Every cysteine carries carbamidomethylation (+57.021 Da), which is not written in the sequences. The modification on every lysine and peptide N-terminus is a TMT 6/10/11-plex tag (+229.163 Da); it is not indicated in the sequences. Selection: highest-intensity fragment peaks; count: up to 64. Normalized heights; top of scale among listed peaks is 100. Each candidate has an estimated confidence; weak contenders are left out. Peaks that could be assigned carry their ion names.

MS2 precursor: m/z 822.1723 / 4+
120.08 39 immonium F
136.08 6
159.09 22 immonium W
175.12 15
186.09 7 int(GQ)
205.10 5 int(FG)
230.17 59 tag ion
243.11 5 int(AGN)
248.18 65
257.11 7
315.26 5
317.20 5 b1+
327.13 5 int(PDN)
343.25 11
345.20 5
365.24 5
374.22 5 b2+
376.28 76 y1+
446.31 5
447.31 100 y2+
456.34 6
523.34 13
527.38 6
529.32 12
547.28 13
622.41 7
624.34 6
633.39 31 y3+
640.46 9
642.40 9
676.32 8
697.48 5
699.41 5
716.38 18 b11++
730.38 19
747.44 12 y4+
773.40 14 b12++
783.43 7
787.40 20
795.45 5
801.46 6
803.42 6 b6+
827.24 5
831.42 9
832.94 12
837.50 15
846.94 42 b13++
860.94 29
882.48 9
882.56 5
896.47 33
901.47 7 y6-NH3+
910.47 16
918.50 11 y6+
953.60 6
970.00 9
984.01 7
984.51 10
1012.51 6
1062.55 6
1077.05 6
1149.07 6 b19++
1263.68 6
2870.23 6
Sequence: SGPFGQLFRPDNFIFGQ(+0.98)TGAGNNWAK (prob. 70%); or SGPFGQLFRPDNFIFGQTGAGNNWAK picked at isotope +1 (prob. 10%)
Observed mass: 3284.660 Da

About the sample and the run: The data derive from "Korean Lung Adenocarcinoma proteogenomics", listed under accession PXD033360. The sample originates from Homo sapiens. Sample details: material: lung tissue; clinical group: never-smoker lung adenocarcinoma without EGFR or ALK alteration; extract: tryptic peptides, high-pH reversed-phase fraction, global proteome; fraction: 1. Proteolysis: trypsin. The peptide ions were fragmented by HCD; the mass spectrometer was Q Exactive.